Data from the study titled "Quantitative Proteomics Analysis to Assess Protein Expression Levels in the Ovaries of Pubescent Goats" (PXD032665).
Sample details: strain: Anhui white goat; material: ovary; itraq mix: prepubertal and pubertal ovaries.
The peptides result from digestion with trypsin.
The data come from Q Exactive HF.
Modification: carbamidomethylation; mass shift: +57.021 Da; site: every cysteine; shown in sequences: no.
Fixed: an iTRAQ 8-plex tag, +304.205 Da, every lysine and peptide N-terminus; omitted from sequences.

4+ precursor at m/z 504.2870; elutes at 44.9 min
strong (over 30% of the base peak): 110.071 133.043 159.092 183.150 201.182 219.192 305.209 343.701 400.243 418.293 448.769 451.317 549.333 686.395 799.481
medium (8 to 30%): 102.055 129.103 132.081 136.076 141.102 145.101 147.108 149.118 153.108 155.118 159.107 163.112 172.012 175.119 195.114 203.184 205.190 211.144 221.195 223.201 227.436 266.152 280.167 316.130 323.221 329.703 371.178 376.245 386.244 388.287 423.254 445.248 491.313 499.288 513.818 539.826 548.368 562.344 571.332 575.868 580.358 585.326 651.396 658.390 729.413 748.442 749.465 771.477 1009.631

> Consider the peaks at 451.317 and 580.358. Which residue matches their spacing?
Here the gap is 129.041, a match for glutamate (E) with its residue mass of 129.043.

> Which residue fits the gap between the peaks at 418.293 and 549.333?
The gap amounts to 131.040; the matching residue is methionine (M) at residue mass 131.040.

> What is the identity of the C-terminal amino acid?
Residue: lysine (K).

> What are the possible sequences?
IMHLPLCPPAEK, probability 0.99

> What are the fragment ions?
y1 451.32 | y2 580.36 | y3 651.40 | y4 748.44 | y5^2 423.25 | b1 418.29 | b2 549.33 | b3 686.40 | b3^2 343.70 | b4 799.48 | b4^2 400.24 | b5^2 448.77 | b7^2 585.33 | y2-H2O 562.34 | int(LP-CO) 183.15 | int(PP) 195.11 | int(LP) 211.14 | imm E 102.06 | imm H 110.07 | imm C(cam) 133.04 | intact tag 305.21